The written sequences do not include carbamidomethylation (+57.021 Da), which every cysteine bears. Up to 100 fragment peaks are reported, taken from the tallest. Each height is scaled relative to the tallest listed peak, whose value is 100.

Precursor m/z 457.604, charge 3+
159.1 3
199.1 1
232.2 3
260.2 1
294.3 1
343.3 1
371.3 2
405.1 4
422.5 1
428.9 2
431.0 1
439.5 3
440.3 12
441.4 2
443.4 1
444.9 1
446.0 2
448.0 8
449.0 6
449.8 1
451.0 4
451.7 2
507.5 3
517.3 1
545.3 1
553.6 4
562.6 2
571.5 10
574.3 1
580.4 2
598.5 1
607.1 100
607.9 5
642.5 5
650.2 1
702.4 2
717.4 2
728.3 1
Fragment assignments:
- 159.1: b2
- 405.1: y11(3+)
- 440.3: b9-18(2+)
- 507.5: y9(2+)
- 571.5: y10(2+) or y5
- 607.1: y11(2+)
- 642.5: y12(2+)
Match: SAAQQSVKPTIIK
Match probability: 0.99
Other contenders: none close
Modifications: none | Formula: C60H107N17O19 | Calculated mass: 1369.7929 Da | Share of listed intensity explained: 66% | Measured neutral mass: 1369.790 Da | Residues whose order the peaks leave open: A3-Q4, Q5-K13

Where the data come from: Sample source (organism): Magallana gigas. Conditions of this sample: material: gill mitochondria; extract: phosphoprotein-enriched mitochondrial proteins. Digestion was done with trypsin. Fragments were measured at unit resolution, so match them within 0.5 m/z.